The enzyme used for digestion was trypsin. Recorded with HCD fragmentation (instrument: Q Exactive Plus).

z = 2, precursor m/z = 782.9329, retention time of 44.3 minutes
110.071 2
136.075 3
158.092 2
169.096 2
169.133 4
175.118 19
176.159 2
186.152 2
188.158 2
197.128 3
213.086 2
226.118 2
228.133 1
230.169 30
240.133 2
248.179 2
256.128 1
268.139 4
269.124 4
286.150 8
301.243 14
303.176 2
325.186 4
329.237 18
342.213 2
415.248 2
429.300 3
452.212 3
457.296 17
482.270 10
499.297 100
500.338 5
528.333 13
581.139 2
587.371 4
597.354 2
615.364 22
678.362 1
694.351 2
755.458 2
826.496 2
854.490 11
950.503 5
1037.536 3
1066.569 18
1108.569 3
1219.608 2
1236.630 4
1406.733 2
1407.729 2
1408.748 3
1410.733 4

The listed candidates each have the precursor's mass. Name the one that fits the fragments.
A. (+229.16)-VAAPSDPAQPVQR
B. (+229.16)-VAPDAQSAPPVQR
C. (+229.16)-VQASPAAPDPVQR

Answer C: (+229.16)-VQASPAAPDPVQR. Matched ions (b and y): 6 for A, 6 for B and 13 for C.

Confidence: very strong
Fragment assignments: 158.092 [y1-17]; 169.096 [internal-PA]; 169.133 [internal-PV-28]; 175.118 [y1]; 197.128 [internal-PV]; 213.086 [internal-PD]; 228.133 [internal-VQ]; 230.169 [intact tag]; 240.133 [internal-PAA]; 256.128 [internal-ASP]; 286.150 [y2-17]; 301.243 [a1]; 303.176 [y2]; 325.186 [internal-PVQ]; 329.237 [b1]; 429.300 [a2]; 452.212 [internal-PAAPD]; 457.296 [b2]; 482.270 [y4-17]; 499.297 [y4]; 500.338 [a3]; 528.333 [b3]; 587.371 [a4]; 597.354 [b4-18]; 615.364 [b4]; 694.351 [y6-17]; 826.496 [a7]; 854.490 [b7]; 950.503 [y9]; 1037.536 [y10]; 1066.569 [b9]; 1108.569 [y11]; 1219.608 [y12-17]; 1236.630 [y12]